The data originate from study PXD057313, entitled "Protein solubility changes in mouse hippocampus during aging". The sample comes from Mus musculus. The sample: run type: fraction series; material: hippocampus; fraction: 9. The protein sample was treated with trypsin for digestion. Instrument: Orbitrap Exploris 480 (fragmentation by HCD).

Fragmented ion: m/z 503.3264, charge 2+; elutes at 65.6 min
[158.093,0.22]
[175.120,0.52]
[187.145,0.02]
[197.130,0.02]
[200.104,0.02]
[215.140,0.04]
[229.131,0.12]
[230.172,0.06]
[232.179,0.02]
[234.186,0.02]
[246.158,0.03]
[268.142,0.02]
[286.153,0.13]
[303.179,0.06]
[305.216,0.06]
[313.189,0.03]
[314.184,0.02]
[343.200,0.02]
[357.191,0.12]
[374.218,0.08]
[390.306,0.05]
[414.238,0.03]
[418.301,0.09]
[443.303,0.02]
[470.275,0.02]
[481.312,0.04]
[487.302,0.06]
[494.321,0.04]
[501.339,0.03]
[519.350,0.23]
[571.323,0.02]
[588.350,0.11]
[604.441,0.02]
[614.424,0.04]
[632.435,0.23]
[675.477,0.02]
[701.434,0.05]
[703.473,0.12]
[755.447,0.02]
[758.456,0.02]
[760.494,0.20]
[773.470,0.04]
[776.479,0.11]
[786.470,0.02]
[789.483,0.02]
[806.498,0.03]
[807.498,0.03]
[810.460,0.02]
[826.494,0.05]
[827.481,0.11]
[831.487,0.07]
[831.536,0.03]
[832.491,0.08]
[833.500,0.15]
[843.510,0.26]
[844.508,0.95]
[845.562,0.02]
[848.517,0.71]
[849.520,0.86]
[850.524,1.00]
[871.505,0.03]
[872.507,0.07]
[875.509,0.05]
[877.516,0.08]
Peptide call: [+304.2071]-LTLAGAR
ID confidence: 99%
Also possible: none found
Calculated monoisotopic mass: 1004.6303 Da
Precursor error: +7.9 ppm
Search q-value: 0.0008
Protein: Neurocan core protein (Ncan, P55066)
Residues: 270-276
Species: Mus musculus
Measured neutral mass: 1004.638 Da
Order not fixed by the main ion series: none
Peak annotations:
[158.093,0.22] "y1-NH3"
[175.120,0.52] "y1"
[187.145,0.02] "none"
[197.130,0.02] "none"
[200.104,0.02] "int(AGA)"
[215.140,0.04] "none"
[229.131,0.12] "y2-NH3"
[230.172,0.06] "none"
[232.179,0.02] "none"
[234.186,0.02] "none"
[246.158,0.03] "y2"
[268.142,0.02] "none"
[286.153,0.13] "y3-NH3"
[303.179,0.06] "y3"
[305.216,0.06] "cleaved tag"
[313.189,0.03] "int(LAGA)"
[314.184,0.02] "none"
[343.200,0.02] "int(TLAG)"
[357.191,0.12] "y4-NH3"
[374.218,0.08] "y4"
[390.306,0.05] "a1"
[414.238,0.03] "none"
[418.301,0.09] "b1"
[443.303,0.02] "none"
[470.275,0.02] "y5-NH3"
[481.312,0.04] "none"
[487.302,0.06] "y5"
[494.321,0.04] "p-H2O 2+"
[501.339,0.03] "b2-H2O"
[519.350,0.23] "b2"
[571.323,0.02] "y6-NH3"
[588.350,0.11] "y6"
[604.441,0.02] "a3"
[614.424,0.04] "b3-H2O"
[632.435,0.23] "b3"
[675.477,0.02] "a4"
[701.434,0.05] "none"
[703.473,0.12] "b4"
[755.447,0.02] "none"
[758.456,0.02] "none"
[760.494,0.20] "b5"
[773.470,0.04] "none"
[776.479,0.11] "none"
[786.470,0.02] "none"
[789.483,0.02] "none"
[806.498,0.03] "none"
[807.498,0.03] "none"
[810.460,0.02] "none"
[826.494,0.05] "none"
[827.481,0.11] "none"
[831.487,0.07] "none"
[831.536,0.03] "b6"
[832.491,0.08] "none"
[833.500,0.15] "none"
[843.510,0.26] "none"
[844.508,0.95] "none"
[845.562,0.02] "none"
[848.517,0.71] "none"
[849.520,0.86] "none"
[850.524,1.00] "none"
[871.505,0.03] "none"
[872.507,0.07] "none"
[875.509,0.05] "none"
[877.516,0.08] "none"